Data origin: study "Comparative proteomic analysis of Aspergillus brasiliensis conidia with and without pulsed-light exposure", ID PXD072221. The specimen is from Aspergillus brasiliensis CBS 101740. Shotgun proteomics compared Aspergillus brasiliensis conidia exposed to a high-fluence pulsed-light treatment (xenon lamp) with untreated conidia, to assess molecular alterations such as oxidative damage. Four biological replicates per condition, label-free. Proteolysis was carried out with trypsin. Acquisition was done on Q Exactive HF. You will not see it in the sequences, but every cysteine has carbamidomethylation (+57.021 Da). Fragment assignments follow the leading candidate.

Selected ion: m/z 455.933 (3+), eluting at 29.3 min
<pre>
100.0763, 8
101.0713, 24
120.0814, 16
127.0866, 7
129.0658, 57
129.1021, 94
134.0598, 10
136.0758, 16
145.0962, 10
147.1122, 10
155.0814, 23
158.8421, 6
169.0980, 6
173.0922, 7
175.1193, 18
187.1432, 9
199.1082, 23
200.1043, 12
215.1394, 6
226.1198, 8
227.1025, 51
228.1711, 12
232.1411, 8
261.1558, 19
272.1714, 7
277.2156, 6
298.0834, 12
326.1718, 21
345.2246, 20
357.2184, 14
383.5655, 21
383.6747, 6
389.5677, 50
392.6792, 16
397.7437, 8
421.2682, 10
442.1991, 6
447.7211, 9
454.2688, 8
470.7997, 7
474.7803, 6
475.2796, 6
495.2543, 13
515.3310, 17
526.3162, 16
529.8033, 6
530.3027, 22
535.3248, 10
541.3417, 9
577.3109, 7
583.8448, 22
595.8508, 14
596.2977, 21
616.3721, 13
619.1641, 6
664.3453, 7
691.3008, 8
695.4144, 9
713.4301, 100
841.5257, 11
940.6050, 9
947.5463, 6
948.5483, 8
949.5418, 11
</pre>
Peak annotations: 101.0713 a(2) | 129.0658 b(2) | 175.1193 y(1) | 200.1043 b(3) | 232.1411 y(2) | 326.1718 int PEV | 345.2246 y(3) | 357.2184 y(7)^2 | 389.5677 y(11)^3 | 421.2682 y(8)^2 | 454.2688 int PEVK | 470.7997 y(9)^2 | 515.3310 y(5) | 526.3162 y(10)-H2O^2 | 535.3248 y(10)^2 | 583.8448 y(11)^2 | 616.3721 y(6) | 695.4144 y(7)-H2O | 713.4301 y(7) | 841.5257 y(8) | 940.6050 y(9)
Putative IDs:
1. GAAPEVKPTGIIGR | very strong
PTMs: none | Formula: C60H104N18O18 | Calculated mass: 1364.7776 Da | Matched intensity: 44% | Bonds covered: 11 of 13 | From protein: Mitochondrial F1F0 ATP synthase subunit F (ASPBRDRAFT_50990, A0A1L9V317) | Protein's organism: Aspergillus brasiliensis | Order not fixed by the main ion series: G1-A2, G10-I11